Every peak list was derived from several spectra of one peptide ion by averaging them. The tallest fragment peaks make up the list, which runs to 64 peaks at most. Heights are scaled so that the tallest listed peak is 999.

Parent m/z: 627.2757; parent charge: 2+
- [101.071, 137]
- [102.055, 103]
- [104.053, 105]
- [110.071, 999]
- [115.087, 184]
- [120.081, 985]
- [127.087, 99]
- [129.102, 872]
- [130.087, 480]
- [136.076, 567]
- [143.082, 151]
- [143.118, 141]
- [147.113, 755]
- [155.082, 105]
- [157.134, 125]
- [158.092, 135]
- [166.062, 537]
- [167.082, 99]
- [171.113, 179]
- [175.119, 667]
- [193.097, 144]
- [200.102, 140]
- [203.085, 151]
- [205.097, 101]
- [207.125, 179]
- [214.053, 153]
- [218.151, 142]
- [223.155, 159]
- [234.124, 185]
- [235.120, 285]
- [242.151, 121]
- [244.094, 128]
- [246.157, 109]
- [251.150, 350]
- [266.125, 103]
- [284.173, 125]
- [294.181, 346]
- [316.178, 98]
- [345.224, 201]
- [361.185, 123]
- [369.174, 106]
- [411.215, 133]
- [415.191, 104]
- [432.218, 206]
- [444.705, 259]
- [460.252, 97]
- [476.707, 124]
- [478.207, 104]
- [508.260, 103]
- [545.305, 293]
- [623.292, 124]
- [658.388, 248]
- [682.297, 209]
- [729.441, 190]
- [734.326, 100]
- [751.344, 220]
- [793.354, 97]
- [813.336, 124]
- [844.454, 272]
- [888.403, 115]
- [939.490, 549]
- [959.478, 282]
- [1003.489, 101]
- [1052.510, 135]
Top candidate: FGPHQDMM(ox)FK (75%); or FGPHQDM(ox)MFK (25%)
The fragments leave the site open.
Labelled peaks, assuming the first: 101.071 imm(Q), 104.053 imm(M), 110.071 imm(H), 120.081 imm(F), 129.102 y(1)-H2O, 130.087 y(1)-NH3, 147.113 y(1), 205.097 b(2), 294.181 y(2), 444.705 y(7)-CH4SO++, 476.707 y(7)++, 478.207 int. PHQD, 508.260 y(4)-CH4SO, 623.292 y(5)-CH4SO, 682.297 b(6), 751.344 y(6)-CH4SO, 813.336 b(7), 888.403 y(7)-CH4SO

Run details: Organism: Escherichia coli. The fragmentation method was HCD.